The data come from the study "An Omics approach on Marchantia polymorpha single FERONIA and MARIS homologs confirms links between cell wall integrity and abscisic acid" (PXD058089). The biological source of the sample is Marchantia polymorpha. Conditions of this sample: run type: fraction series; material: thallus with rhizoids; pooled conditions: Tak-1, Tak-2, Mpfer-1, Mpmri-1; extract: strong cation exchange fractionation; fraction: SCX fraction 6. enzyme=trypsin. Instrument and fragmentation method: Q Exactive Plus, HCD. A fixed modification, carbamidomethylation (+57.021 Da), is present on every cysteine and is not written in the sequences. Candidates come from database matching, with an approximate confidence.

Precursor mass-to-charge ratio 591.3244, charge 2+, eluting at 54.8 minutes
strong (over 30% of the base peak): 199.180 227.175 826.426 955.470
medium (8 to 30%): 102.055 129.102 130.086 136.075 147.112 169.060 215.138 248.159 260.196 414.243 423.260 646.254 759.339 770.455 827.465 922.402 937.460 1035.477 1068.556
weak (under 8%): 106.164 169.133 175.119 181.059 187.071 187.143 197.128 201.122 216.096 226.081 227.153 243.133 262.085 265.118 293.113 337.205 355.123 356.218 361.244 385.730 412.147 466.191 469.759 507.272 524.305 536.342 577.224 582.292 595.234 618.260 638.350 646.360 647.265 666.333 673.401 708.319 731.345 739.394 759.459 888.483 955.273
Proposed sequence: LLESTNYITK, near certain, 99%
Calculated mass: 1180.6340 Da; Precursor error: +0.2 ppm; Intensity explained: 64%
Explained peaks:
102.055,imm E
129.102,y1-18
130.086,y1-17
136.075,imm Y
147.112,y1
187.143,internal-IT-28
197.128,internal-IT-18
199.180,a2
215.138,internal-IT
216.096,internal-TN
227.175,b2
243.133,internal-LE
248.159,y2
356.218,b3
361.244,y3
466.191,internal-STNY
524.305,y4
638.350,y5
739.394,y6
826.426,y7
937.460,y8-18
955.470,y8
1068.556,y9